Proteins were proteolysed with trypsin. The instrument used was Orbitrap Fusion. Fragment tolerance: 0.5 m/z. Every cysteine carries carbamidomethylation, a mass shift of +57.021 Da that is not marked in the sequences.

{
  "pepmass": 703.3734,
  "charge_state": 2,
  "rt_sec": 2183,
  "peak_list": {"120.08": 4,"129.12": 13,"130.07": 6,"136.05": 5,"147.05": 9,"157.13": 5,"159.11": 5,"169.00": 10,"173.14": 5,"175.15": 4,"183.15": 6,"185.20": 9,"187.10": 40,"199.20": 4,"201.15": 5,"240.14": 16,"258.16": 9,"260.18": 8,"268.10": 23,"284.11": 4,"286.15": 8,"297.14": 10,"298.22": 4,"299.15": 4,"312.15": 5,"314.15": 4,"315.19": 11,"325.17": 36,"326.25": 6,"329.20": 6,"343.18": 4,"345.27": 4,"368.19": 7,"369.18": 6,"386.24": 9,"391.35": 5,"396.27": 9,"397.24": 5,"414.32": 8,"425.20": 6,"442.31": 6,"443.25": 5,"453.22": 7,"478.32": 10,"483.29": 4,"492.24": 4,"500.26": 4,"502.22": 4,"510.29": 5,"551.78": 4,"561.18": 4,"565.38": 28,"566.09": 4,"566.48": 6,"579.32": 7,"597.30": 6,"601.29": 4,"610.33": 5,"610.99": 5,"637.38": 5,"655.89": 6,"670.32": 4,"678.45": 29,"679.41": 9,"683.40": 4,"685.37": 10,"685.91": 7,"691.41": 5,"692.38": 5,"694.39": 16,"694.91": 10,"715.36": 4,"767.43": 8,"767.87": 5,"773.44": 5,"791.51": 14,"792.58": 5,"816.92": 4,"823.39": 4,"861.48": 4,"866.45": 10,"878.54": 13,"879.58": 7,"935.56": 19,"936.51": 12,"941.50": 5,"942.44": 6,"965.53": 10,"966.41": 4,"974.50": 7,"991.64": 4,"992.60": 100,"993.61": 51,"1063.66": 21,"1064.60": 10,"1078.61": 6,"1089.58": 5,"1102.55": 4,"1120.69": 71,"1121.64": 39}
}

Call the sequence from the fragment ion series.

From precursor m/z 703.3734 and charge 2+, the neutral mass comes to 1404.732 Da.

Reading from the C-terminal end, the y series starts at water plus a proton (19.018):
y1 147.05: +128.03 = K/Q
y2 260.18: +113.13 = L/I
y3 391.35: +131.17 = M
y4 478.32: +86.97 = S
y5 565.38: +87.06 = S
y6 678.45: +113.07 = L/I
y7 791.51: +113.06 = L/I
y8 878.54: +87.03 = S
y9 935.56: +57.02 = G
y10 992.60: +57.04 = G
y11 1063.66: +71.06 = A
y12 1120.69: +57.03 = G
Last y ion to MH+: 285.05 = possibly E + R, or V + W (order not shown)

Series: b; read from: N-terminus; start: a proton (1.007):
b? 187.10: +186.09 = possibly W, or A + D, or E + G, or S + V (order not shown)
b? 286.15: +99.05 = V
b? 343.18: +57.03 = G
b? 414.32: +71.14 = A

Together the steps give [186.09]VGAGGSLLSSML(K/Q), with each open stretch written as its mass. I and L are not distinguished.

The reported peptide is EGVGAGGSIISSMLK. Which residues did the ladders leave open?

The gap of 186.09 is EG, calculated 186.064.
The whole peptide comes to 1404.728 Da, against 1404.732 measured.

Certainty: high, 99%
Fragment ions: 129.12 = y1-18 | 147.05 = y1 | 159.11 = a2 | 169.00 = b2-18 | 187.10 = b2 | 258.16 = a3 | 260.18 = y2 | 268.10 = b3-18 | 286.15 = b3 | 315.19 = a4 | 325.17 = b4-18 | 343.18 = b4 | 386.24 = a5 | 391.35 = y3 | 396.27 = b5-18 | 414.32 = b5 | 453.22 = b6-18 | 478.32 = y4 | 500.26 = a7 | 510.29 = b7-18 | 565.38 = y5 | 597.30 = b8-18 | 678.45 = y6 | 679.41 = y6 M+1 | 694.39 = parent-18^2+ | 773.44 = y7-18 | 791.51 = y7 | 792.58 = y7 M+1 | 823.39 = b10-18 | 861.48 = y8-17 | 878.54 = y8 | 879.58 = y8 M+1 | 935.56 = y9 | 936.51 = y9 M+1 | 974.50 = y10-18 | 992.60 = y10 | 993.61 = y10 M+1 | 1063.66 = y11 | 1064.60 = y11 M+1 | 1102.55 = y12-18 | 1120.69 = y12 | 1121.64 = y12 M+1